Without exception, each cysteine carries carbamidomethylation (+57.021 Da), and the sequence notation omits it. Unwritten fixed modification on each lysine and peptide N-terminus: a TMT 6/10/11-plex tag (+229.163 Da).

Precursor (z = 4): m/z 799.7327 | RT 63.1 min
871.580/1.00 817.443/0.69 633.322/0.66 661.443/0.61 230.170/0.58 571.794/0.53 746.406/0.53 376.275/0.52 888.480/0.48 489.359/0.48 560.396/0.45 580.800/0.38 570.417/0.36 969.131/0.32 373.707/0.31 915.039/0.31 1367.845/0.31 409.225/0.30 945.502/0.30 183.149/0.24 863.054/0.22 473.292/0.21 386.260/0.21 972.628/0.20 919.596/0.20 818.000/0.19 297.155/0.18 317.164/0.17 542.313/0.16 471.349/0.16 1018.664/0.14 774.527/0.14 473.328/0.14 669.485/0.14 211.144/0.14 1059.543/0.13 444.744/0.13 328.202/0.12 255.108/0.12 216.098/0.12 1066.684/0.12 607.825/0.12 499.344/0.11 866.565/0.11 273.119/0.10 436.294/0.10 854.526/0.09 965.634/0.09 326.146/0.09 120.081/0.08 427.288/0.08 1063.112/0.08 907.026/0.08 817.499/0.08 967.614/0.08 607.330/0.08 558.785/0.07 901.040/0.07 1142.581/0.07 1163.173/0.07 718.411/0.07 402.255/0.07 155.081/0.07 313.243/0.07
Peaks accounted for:
- 376.275: y1
- 489.359: y2
- 560.396: y3
- 661.443: y4
- 774.527: y5
- 871.580: y6
- 436.294: y6++
- 972.628: y7
- 1367.845: y11
- 863.054: y12++
- 919.596: y13++
- 969.131: y14++
- 1018.664: y15++
- 402.255: b2
- 473.292: b3
- 633.322: b4
- 746.406: b5
- 817.443: b6
- 888.480: b7
- 945.502: b8
- 1059.543: b9
- 915.039: b14++
- 1063.112: b17++
- 1163.173: b19++
- 471.349: y2-H2O
- 427.288: y6-H2O++
- 1142.581: b10-H2O
- 718.411: a5
- 183.149: PL-CO internal
- 211.144: PL internal
- 216.098: NT internal
- 255.108: GNT-H2O internal
- 273.119: GNT internal
- 297.155: PAQ internal
- 570.417: VIK internal
- 669.485: VVIK internal
- 230.170: tag ion
Rank 1: TAACLAAGNTVVIKPAQVTPLTALK
Estimated confidence: very high, 99%
Modified residues: only the fixed ones
Elemental formula: C135[13C]12H254N33[15N]3O39S
Theoretical neutral mass: 3194.9033 Da
Intensity explained: 72%
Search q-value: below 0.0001
Protein's organism: Mus musculus
Neutral mass: 3194.902 Da
Stretches of unproven order: T1-A2, P15-Q17

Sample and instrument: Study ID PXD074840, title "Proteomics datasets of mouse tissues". The origin of the sample is Mus musculus. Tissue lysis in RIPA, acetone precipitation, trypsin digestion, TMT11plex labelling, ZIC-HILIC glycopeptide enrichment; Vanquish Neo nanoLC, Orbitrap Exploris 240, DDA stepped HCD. The sample: strain: C57BL/6N; sex: male and female mixed in TMT set. Proteins were subjected to digestion with trypsin. Setup: Orbitrap Exploris 240, HCD.